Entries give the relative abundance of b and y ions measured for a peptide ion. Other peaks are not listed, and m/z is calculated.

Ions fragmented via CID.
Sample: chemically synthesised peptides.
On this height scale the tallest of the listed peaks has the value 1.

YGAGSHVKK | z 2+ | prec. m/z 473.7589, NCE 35
147.113[0.19] y1
221.092[0.54] b2
256.171[0.02] y4++
275.208[0.27] y2
292.129[0.13] b3
299.687[0.03] y5++
328.198[0.06] y6++
349.151[0.05] b4
363.716[0.72] y7++
374.276[0.23] y3
392.227[1.00] y8++
400.706[0.15] b8++
436.183[0.05] b5
511.335[0.14] y4
573.242[0.36] b6
598.367[0.18] y5
655.389[0.63] y6
672.310[0.81] b7
726.426[0.36] y7
783.447[0.34] y8
800.405[0.79] b8

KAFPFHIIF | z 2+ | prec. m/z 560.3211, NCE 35
279.170[0.12] y2
347.208[0.05] b3
364.698[0.26] b6++
421.240[0.61] b7++
477.782[1.00] b8++
529.313[0.03] y4
591.329[0.04] b5
728.388[0.16] b6
773.434[0.10] y6
841.472[0.28] b7
920.503[0.05] y7
954.556[0.04] b8
991.540[0.06] y8

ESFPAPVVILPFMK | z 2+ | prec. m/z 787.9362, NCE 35
364.150[0.04] b3
425.222[0.03] y3
461.203[0.01] b4
473.793[0.02] y8++
522.274[0.66] y4
532.240[0.09] b5
557.838[0.01] y10++
606.365[0.75] y11++
629.293[0.03] b6
635.359[0.38] y5
679.899[0.57] y12++
723.415[0.04] y13++
728.361[0.08] b7
748.443[0.25] y6
827.430[0.03] b8
847.511[0.37] y7
940.514[0.10] b9
946.579[0.02] y8
1043.632[1.00] y9
1053.598[0.10] b10
1114.669[0.08] y10
1211.722[0.81] y11
1297.719[0.01] b12
1358.791[0.01] y12
1428.760[0.02] b13

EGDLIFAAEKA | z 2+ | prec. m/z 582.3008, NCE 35
187.071[0.02] b2
218.150[0.07] y2
302.098[0.03] b3
347.193[0.08] y3
415.182[0.06] b4
418.230[0.26] y4
431.755[0.02] y8++
489.267[0.34] y5
517.779[0.05] y10++
528.266[0.35] b5
537.777[0.53] b10++
636.335[1.00] y6
675.335[0.10] b6
746.372[0.11] b7
749.419[0.28] y7
817.409[0.07] b8
862.503[0.04] y8
946.452[0.18] b9
977.530[0.03] y9